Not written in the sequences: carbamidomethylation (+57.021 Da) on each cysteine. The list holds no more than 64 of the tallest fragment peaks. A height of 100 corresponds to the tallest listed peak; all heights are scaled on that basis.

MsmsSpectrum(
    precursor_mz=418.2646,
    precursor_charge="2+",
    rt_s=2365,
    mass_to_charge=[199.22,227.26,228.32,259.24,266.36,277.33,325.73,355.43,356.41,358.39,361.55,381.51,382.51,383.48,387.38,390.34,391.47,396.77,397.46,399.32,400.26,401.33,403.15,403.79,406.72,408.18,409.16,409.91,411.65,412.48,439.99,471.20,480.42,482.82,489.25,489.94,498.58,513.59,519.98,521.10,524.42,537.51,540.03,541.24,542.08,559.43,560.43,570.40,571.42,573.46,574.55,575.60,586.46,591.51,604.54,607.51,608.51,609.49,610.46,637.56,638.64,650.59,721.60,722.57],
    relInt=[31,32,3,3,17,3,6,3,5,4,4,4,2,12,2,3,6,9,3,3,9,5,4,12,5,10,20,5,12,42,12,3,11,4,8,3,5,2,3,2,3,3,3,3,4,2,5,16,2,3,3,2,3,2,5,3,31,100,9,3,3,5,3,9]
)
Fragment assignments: y2 (266.36), y4 (480.42), y5 (609.49), y6 (722.57), b2 (227.26), b3 (356.41), b5 (570.40), y5-H2O (591.51), a2 (199.22), b5 iso1 (571.42), y5 iso1 (610.46)
Best hit: LLEVDLK(+6.02), leaning; alternatively ILEVDLK(+6.02), doubtful
These differ only by I and L, which have the same mass.

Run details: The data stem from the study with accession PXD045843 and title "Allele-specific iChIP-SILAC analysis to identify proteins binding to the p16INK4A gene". Biological source: Homo sapiens. Sample conditions: strain: HCT116; material: cells; treatment: anti-FLAG immunoprecipitation (iChIP of p16INK4A locus). The protease here was trypsin. Fragmentation was carried out by CID, with LTQ Orbitrap Velos as the instrument. The fragment scans are low resolution (about ±0.5 m/z).